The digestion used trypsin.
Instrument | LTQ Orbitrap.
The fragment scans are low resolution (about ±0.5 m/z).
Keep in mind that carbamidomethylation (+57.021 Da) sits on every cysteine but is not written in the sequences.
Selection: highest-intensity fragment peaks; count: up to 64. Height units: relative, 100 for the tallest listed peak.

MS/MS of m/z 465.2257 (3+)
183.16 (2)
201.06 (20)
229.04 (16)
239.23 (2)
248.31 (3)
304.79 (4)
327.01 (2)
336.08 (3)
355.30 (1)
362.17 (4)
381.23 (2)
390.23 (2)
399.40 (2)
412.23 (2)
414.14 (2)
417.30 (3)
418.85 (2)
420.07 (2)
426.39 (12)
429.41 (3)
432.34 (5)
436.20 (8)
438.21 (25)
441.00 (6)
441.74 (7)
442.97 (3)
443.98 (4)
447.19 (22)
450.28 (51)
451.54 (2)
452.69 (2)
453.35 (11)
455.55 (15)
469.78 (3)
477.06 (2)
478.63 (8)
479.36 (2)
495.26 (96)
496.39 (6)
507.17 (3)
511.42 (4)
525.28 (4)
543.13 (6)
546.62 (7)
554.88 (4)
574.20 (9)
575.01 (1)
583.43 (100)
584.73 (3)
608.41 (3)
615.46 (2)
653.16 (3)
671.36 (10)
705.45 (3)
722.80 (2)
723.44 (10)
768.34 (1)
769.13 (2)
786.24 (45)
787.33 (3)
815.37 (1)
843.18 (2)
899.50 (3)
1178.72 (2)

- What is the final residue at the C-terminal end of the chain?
  That is lysine (K).

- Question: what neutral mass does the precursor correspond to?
  1392.655 Da, the result of (m/z minus 1.00728) times 3.

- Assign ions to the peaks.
  438.21 y4, 495.26 y5, 248.31 y5++, 608.41 y6, 304.79 y6++, 723.44 y7, 362.17 y7++, 426.39 y8++, 511.42 y10++, 554.88 y11++, 583.43 y12++, 229.04 b2, 543.13 b6, 671.36 b7, 336.08 b7++, 786.24 b8, 899.50 b9, 450.28 b9++, 507.17 b11++, 417.30 y8-H2O++, 574.20 y12-H2O++, 412.23 b5-H2O, 525.28 b6-H2O, 469.78 b10-H2O++, 201.06 a2, 496.39 y5 13C, 787.33 b8 13C

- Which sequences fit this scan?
  #1 DLGSGLQDLGGSM(+15.99)K (99%)

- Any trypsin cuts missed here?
  None were missed.

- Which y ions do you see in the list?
  y4, y5, y6, y7, y8, y10, y11 and y12.